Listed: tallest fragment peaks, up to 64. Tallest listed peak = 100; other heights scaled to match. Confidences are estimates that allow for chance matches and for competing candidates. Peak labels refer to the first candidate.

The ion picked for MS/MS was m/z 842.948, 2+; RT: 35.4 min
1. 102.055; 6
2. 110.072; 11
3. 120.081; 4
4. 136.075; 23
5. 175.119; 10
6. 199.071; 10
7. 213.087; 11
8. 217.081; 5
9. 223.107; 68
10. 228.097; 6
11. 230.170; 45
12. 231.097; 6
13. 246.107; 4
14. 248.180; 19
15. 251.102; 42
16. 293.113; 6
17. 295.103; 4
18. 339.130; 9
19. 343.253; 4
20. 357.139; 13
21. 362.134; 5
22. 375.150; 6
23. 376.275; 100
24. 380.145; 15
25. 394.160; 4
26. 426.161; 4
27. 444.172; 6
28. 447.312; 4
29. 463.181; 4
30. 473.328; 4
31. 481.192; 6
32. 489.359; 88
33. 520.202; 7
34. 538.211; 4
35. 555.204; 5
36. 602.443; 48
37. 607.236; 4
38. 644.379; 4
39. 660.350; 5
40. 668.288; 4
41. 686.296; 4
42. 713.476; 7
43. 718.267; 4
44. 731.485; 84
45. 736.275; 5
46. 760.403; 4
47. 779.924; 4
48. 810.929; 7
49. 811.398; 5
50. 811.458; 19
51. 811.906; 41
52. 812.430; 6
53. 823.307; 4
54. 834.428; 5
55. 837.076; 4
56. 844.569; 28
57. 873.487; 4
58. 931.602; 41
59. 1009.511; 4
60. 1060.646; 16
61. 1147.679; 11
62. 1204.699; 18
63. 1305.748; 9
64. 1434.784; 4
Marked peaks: 102.055 (imm(E)) | 136.075 (imm(Y)) | 199.071 (SE-H2O internal) | 213.087 (ET-H2O internal) | 217.081 (SE internal) | 223.107 (a(2)) | 228.097 (TGS-H2O internal) | 230.170 (intact tag) | 231.097 (ET internal) | 246.107 (TGS internal) | 251.102 (b(2)) | 293.113 (YE internal) | 362.134 (b(3)-H2O) | 375.150 (ETGS internal) | 376.275 (y(1)) | 380.145 (b(3)) | 394.160 (YET internal) | 463.181 (b(4)-H2O) | 481.192 (b(4)) | 489.359 (y(2)) | 520.202 (b(5)-H2O) | 538.211 (b(5)) | 602.443 (y(3)) | 607.236 (b(6)-H2O) | 713.476 (y(4)-H2O) | 731.485 (y(4)) | 736.275 (b(7)-H2O) | 823.307 (b(8)-H2O) | 834.428 (precursor-NH3++) | 844.569 (y(5)) | 931.602 (y(6)) | 1060.646 (y(7)) | 1147.679 (y(8)) | 1204.699 (y(9)) | 1305.748 (y(10)) | 1434.784 (y(11))
Possible sequences:
1. SYETGSESIEILK(+229.16) (0.99)
Mods: a TMT 6/10/11-plex tag on K13 | Molecular formula: C71[13C]4H122N15[15N]O27 | Share of listed intensity explained: 78% | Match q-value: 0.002 | Taxon: Oceanidesulfovibrio marinus | Precursor neutral mass: 1683.881 Da | Order not shown by the fragments: S1-Y2

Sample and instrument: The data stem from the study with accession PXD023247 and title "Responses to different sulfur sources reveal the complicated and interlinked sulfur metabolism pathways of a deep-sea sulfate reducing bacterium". The material is from Oceanidesulfovibrio marinus. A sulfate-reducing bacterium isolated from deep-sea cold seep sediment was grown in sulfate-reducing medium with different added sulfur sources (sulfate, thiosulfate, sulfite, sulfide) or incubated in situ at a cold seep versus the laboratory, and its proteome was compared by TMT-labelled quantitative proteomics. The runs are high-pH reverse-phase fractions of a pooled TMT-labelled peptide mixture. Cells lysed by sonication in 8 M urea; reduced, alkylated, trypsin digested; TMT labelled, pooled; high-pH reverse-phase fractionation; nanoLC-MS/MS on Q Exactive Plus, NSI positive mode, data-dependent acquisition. Experimental condition: run type: fraction series; strain: CS1; material: cells. The sample was digested using trypsin. MS/MS on Q Exactive Plus, fragmentation by HCD.